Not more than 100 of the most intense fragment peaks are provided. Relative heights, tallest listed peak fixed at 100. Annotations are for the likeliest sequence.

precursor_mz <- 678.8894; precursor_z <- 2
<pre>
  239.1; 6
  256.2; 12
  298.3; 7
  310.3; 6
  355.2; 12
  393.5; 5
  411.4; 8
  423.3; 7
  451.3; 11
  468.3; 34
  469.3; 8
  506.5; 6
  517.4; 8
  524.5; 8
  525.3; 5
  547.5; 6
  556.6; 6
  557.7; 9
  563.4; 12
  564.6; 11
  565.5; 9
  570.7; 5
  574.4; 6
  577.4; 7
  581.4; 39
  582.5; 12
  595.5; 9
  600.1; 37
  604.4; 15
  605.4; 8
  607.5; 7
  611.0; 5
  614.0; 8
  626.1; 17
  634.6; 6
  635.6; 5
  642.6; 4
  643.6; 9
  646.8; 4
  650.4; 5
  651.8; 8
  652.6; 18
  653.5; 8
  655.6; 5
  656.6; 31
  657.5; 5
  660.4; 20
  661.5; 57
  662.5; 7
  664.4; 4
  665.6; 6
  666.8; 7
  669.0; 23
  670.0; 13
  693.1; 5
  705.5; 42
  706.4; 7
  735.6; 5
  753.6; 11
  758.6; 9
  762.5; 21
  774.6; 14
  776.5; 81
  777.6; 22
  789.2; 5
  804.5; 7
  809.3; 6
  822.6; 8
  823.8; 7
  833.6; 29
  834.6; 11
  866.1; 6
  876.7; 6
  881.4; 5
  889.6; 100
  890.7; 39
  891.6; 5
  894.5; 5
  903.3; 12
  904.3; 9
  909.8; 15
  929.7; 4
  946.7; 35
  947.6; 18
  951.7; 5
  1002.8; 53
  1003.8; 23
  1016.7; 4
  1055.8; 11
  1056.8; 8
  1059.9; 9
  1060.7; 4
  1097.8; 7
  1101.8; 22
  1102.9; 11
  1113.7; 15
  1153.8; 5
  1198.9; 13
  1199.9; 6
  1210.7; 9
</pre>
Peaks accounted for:
b2: 256.2
b3: 355.2
b4: 468.3
b4 13C: 469.3
y5: 517.4
b5-H2O: 563.4
b5: 581.4
b5 13C: 582.5
y12²⁺: 600.1
y6: 604.4
b6-H2O: 634.6
b6: 652.6
b6 13C: 653.5
y7: 705.5
y7 13C: 706.4
b7-H2O: 735.6
b7: 753.6
y8: 776.5
y8 13C: 777.6
b8-H2O: 822.6
y9: 889.6
y9 13C: 890.7
y10: 1002.8
y10 13C: 1003.8
b11: 1097.8
y11: 1101.8
y11 13C: 1102.9
y12: 1198.9
y12 13C: 1199.9
b12: 1210.7
Best match: [+57.0215]-TPVIIATSEGAIK (0.60)

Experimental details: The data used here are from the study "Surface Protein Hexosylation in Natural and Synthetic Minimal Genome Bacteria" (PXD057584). Species in the dataset: Mycoplasmoides genitalium G37 and Mycoplasma mycoides subsp. capri str. GM12. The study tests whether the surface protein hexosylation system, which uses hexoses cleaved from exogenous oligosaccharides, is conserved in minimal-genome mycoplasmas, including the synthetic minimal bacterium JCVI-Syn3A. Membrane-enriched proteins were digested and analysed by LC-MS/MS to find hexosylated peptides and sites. The sample: strain: JCVI-Syn3A; material: membrane-enriched cell fraction; genotype: synthetic minimal genome; medium: SP4 medium with 3 mg/mL maltose; time: stationary phase; extract: trypsin/Lys-C digest, C18 cleanup. Cleaved with trypsin. Instrument of acquisition: LTQ Orbitrap Velos Pro. MS2 resolution: low (0.5 m/z tolerance).